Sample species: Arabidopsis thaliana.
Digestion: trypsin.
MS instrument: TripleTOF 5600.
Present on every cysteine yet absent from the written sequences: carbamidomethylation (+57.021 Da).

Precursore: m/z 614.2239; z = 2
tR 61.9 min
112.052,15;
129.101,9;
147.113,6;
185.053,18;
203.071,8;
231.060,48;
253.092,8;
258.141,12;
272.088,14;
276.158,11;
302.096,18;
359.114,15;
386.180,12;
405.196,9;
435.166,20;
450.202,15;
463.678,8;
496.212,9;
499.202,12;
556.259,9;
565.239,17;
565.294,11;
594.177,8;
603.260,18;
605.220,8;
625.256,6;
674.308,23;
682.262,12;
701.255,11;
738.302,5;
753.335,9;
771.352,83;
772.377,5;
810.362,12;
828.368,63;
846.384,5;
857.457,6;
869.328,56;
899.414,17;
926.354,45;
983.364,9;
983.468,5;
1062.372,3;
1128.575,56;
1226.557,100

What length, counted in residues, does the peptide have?
A total of 11 residues.

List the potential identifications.
DDAGPAS[+79.9663]EEEK [0.99]

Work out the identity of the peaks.
y1-H2O = 129.10, y1 = 147.11, b2 = 231.06, y2-H2O = 258.14, y2 = 276.16, b3 = 302.10, b4 = 359.11, y7-H3PO4^2+ = 386.18, y3 = 405.20, y7^2+ = 435.17, y9-H3PO4^2+ = 450.20, y8^2+ = 463.68, y9^2+ = 499.20, precursor-H3PO4^2+ = 565.24, internal-PAS[+79.9663]EE = 594.18, y5-H3PO4 = 603.26, precursor-H2O^2+ = 605.22, y6-H3PO4 = 674.31, y7-H3PO4 = 771.35, y8-H3PO4 = 828.37, y7 = 869.33, y9-H3PO4 = 899.41, y8 = 926.35, b10-H3PO4 = 983.36

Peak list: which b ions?
b2, b3 and b4.

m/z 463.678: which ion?
The peak at m/z 463.678 is y8^2+: the last 8 residues (GPASEEEK), charge 2+.